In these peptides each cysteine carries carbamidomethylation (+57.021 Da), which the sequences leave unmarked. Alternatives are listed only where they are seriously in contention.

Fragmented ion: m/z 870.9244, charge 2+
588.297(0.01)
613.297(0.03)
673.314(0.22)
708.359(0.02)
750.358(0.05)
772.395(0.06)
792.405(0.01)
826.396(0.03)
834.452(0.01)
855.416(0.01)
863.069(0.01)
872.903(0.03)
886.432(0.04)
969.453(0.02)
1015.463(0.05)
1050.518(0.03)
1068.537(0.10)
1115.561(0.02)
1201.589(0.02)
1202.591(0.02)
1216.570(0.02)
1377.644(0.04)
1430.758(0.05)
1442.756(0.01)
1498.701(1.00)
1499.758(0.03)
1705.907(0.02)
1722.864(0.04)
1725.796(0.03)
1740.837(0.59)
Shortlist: {"EIPAESVENVPQDDAK": "highly likely, 90%"}
Modifications: none
Precursor error: +7.4 ppm
Share of listed intensity explained: 83%
Bonds covered: 6 of 15
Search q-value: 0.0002
Neutral mass: 1739.834 Da
Peptide ends: one end was not made by the enzyme
Order not fixed by the main ion series: E1-I2, P3-E5, S6-V7, P11-K16
Peak labels:
673.31: y6
772.40: y7
886.43: y8
1015.46: y9
1201.59: y11
1498.70: y14
855.42: b8
969.45: b9
1068.54: b10
708.36: b7-H2O
1050.52: b10-H2O
1740.84: precursor
1202.59: y11 13C

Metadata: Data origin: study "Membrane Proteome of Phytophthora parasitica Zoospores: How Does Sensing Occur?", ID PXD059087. Species: Phytophthora nicotianae. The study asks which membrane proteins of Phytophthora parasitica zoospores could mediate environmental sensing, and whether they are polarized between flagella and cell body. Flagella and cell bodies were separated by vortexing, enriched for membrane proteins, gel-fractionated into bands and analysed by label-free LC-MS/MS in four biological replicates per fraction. The sample: material: zoospore flagella membrane fraction; time: zoospore stage; medium: V8 liquid medium, then 2% water agar for 7 days, zoospores released in water; extract: membrane-enriched (Mem-PER), SDS-PAGE gel band in-gel tryptic digest. Digestion enzyme: trypsin. The instrument used was timsTOF Pro.